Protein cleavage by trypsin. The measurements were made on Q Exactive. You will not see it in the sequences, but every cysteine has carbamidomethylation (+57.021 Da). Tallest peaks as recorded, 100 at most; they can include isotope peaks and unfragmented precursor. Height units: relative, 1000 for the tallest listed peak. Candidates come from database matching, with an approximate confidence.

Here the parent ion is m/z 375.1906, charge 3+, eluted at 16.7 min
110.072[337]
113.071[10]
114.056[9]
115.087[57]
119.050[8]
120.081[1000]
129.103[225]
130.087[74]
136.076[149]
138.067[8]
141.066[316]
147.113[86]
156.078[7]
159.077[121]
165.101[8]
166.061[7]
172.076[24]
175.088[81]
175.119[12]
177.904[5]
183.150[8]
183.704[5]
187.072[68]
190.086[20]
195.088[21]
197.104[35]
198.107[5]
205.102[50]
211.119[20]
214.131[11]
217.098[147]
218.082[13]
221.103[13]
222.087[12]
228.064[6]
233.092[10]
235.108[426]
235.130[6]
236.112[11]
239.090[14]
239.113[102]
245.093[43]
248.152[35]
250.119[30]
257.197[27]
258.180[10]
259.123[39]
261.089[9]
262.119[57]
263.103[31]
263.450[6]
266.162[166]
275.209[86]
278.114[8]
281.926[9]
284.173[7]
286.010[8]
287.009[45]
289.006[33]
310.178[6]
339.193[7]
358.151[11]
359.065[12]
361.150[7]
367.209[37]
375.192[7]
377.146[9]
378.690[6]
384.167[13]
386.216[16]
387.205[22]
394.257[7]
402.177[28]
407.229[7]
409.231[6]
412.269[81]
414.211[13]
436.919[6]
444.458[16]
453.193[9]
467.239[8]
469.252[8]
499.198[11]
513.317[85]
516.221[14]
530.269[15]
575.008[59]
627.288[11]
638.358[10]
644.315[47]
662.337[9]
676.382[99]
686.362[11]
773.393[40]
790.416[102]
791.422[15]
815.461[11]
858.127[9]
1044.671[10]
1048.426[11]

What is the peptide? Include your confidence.
ADFNYTHKK
Confidence: 0.99

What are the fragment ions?
110.072 (imm(H)), 120.081 (imm(F)), 129.103 (y1-H2O), 130.087 (y1-NH3), 136.076 (imm(Y)), 147.113 (y1), 159.077 (a2), 187.072 (b2), 211.119 (int. TH-CO), 221.103 (int. TH-H2O), 235.108 (int. DF-CO), 236.112 (int. DF-CO+i), 239.113 (int. TH), 248.152 (y4-H2O^2), 250.119 (int. NY-CO), 257.197 (y2-H2O), 258.180 (y2-NH3), 262.119 (int. FN), 263.103 (int. DF), 266.162 (int. HK), 275.209 (y2), 278.114 (int. NY), 367.209 (int. THK), 375.192 (parent^3), 377.146 (int. DFN), 384.167 (int. YTH-H2O), 387.205 (y6-NH3^2), 394.257 (y3-H2O), 402.177 (int. YTH), 412.269 (y3), 469.252 (y7^2), 513.317 (y4), 516.221 (int. NYTH), 676.382 (y5), 773.393 (y6-NH3), 790.416 (y6), 791.422 (y6+i)

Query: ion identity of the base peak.
Ion: imm(F). m/z: 120.081. Corresponds to the immonium ion of phenylalanine.

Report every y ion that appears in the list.
y1, y2, y3, y4, y5, y6 and y7.